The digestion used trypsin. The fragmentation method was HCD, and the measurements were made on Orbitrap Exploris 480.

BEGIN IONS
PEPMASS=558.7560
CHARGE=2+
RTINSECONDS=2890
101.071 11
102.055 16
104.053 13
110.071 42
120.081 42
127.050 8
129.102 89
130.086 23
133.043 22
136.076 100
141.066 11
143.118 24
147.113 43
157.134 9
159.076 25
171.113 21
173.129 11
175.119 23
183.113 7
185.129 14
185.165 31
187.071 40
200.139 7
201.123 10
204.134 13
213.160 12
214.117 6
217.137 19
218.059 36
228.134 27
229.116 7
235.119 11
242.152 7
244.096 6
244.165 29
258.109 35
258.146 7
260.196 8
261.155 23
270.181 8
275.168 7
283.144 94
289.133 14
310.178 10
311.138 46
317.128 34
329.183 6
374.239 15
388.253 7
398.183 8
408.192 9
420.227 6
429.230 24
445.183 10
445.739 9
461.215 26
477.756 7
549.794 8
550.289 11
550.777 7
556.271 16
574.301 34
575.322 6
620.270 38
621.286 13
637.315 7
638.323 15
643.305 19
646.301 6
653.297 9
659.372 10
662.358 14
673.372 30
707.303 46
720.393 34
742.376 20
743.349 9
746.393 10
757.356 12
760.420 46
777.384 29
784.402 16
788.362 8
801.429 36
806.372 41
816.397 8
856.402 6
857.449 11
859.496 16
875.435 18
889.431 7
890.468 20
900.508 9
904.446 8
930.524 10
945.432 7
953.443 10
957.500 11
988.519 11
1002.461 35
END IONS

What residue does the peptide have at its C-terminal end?
K, lysine.

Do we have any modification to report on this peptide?
Yes. Present: oxidation on M7.

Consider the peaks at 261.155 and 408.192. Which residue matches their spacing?
That is a gap of 147.037, so it matches methionine (M) with oxidation (residue mass 147.035).

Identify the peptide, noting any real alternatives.
  YFVSPDM(ox)NK	near certain, 99%

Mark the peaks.
ion	m/z
y1	147.11
y2	261.16
y3	408.19
y5	620.27
y6	707.30
y7	806.37
y8	953.44
b2	311.14
y1-H2O	129.10
y1-NH3	130.09
y5-CH4SO	556.27
y6-CH4SO	643.31
y7-CH4SO	742.38
y7-H2O	788.36
a2	283.14
M immonium	104.05
F immonium	120.08
Y immonium	136.08
Probable co-eluting peptide: C(cam)GVQVIGC(cam)PK (2+, m/z 559.28): b2 218.06, y2 244.17, b3 317.13, b4 445.18, y4 461.22, y5 574.30, y6 673.37, y7 801.43